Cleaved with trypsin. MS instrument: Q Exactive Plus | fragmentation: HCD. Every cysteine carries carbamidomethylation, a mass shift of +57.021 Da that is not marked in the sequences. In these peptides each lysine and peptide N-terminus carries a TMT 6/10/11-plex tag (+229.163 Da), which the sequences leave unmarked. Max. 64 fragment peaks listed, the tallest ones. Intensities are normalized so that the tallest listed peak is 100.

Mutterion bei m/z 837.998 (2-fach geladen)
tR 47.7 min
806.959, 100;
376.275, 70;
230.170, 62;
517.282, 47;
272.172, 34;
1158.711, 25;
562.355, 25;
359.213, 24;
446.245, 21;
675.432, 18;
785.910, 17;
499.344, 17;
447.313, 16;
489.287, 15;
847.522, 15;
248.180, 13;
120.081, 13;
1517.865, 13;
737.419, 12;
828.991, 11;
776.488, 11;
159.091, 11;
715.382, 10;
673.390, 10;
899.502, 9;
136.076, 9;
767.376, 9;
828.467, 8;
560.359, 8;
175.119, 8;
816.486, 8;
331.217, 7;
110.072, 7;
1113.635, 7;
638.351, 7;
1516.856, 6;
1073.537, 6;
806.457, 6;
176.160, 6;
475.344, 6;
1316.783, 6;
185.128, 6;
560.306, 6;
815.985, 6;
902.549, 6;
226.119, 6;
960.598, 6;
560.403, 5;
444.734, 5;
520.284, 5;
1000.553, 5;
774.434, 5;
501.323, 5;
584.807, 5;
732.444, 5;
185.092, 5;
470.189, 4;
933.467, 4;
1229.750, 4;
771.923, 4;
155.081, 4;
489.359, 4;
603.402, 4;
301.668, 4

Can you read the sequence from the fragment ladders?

A neutral mass of 1673.981 Da follows from the precursor at m/z 837.998 with charge 2+.

y series from the C-terminal end, starting value H2O + H+ (19.018):
y1 376.275: +357.257 = K(+229.16)
y2 562.355: +186.080 = W
y3 675.432: +113.077 = L/I
y4 776.488: +101.056 = T
y5 847.522: +71.034 = A
y6 960.598: +113.076 = L/I
y8 1158.711: +198.113 = a gap (could be P + T, in either order)
y9 1229.750: +71.039 = A
y10 1316.783: +87.033 = S
MH+ minus the last y ion: 358.21 = E with the terminal +229.16

The b series goes from the N-terminus, and its starting value is a proton (1.007):
b1 359.213: +358.206 = E with the terminal +229.16
b2 446.245: +87.032 = S
b3 517.282: +71.037 = A
b5 715.382: +198.100 = a gap (could be P + T, in either order)
b6 828.467: +113.085 = L/I
b7 899.502: +71.035 = A
b8 1000.553: +101.051 = T
b9 1113.635: +113.082 = L/I
From the end of the b ladder to the whole peptide (MH+, less water): 543.34 = a gap (could be K(+229.16) + W, in either order)

Putting the steps together: ESA[198.100 Da]LATLWK. This is not a full sequence. L is written for L/I.

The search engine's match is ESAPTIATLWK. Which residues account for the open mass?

- PT: calculated 198.100, observed 198.100
The peptide's calculated mass is 1673.976 Da.

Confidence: 0.99
Annotated peaks: immonium W 159.091; int(IA) 185.128; whole tag 230.170; a1 331.217; b1 359.213; y1 376.275; b2 446.245; a3 489.287; b3 517.282; y2 562.355; y3 675.432; b5 715.382; y4 776.488; b6 828.467; prec-H2O^2 828.991; y5 847.522; b7 899.502; y6 960.598; b8 1000.553; b9 1113.635; y8 1158.711; y9 1229.750; y10 1316.783